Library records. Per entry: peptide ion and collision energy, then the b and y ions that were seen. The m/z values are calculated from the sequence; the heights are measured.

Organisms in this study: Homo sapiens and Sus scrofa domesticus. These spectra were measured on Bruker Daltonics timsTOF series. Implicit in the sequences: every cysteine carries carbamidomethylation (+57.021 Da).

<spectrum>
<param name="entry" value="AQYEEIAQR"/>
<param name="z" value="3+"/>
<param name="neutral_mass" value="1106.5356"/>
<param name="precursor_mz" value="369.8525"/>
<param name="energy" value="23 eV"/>
<peak_mz>303.178 363.166 374.215 487.299 492.209 616.341 621.251 908.447</peak_mz>
<int>36 25 100 20 27 30 39 21</int>
<annotation>"y2" "b3" "y3" "y4" "b4" "y5" "b5" "y7"</annotation>
</spectrum>

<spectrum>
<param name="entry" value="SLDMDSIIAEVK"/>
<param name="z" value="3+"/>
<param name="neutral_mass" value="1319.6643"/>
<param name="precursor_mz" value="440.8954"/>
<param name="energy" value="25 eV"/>
<peak_mz>246.181 316.150 375.224 446.261 447.191 559.345 562.218 672.429 874.488</peak_mz>
<int>25 38 37 62 23 100 22 39 30</int>
<annotation>"y2" "b3" "y3" "y4" "b4" "y5" "b5" "y6" "y8"</annotation>
</spectrum>